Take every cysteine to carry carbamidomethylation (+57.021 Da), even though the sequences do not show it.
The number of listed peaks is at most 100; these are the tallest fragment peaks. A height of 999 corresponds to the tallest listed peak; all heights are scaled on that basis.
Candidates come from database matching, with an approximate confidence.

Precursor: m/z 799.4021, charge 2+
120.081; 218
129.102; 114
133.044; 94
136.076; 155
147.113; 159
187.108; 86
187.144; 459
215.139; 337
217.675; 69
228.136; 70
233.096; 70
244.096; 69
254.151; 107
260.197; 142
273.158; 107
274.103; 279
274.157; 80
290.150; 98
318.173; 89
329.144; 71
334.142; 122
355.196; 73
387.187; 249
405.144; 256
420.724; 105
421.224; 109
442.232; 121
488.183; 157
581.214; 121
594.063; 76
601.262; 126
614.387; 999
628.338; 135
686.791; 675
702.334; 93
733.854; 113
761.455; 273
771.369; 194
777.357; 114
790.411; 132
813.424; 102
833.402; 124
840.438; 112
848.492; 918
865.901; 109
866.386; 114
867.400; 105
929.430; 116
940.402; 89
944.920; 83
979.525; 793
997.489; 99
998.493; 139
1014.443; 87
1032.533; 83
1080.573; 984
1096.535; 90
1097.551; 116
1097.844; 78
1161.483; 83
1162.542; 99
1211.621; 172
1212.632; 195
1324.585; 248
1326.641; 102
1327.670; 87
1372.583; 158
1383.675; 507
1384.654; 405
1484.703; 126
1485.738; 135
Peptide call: ITGDMTMSFPSGIIK
Confidence: secure
Other possibilities: -
PTMs: none | Elemental formula: C70H116N16O22S2 | Intensity explained: 56% | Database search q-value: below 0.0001 | Protein match: F-BAR domain only protein 2 (FCHO2, Q0JRZ9) | Residues: 569-583 | Order not shown by the fragments: P10-I13
Fragment matches: 120.081 -> Imm-F, 129.102 -> y1-H2O, 147.113 -> y1, 187.144 -> a2, 215.139 -> b2, 233.096 -> internal MT, 254.151 -> b3-H2O, 260.197 -> y2, 274.103 -> internal TGD, 355.196 -> internal PSGI, 387.187 -> b4, 405.144 -> internal TGDM, 601.262 -> b6-H2O, 614.387 -> y6, 733.854 -> y14-H2O²⁺, 761.455 -> y7, 848.492 -> y8, 979.525 -> y9, 1080.573 -> y10, 1211.621 -> y11, 1212.632 -> y11 iso1, 1326.641 -> y12, 1383.675 -> y13, 1484.703 -> y14

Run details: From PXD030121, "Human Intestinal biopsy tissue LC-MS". The sample analysed here came from Homo sapiens. Sample details: material: colon biopsy tissue; clinical group: severe ulcerative colitis; treatment: none (no infliximab history). The digesting enzyme was trypsin. The spectra come from Orbitrap Exploris 480, and fragmentation was by HCD.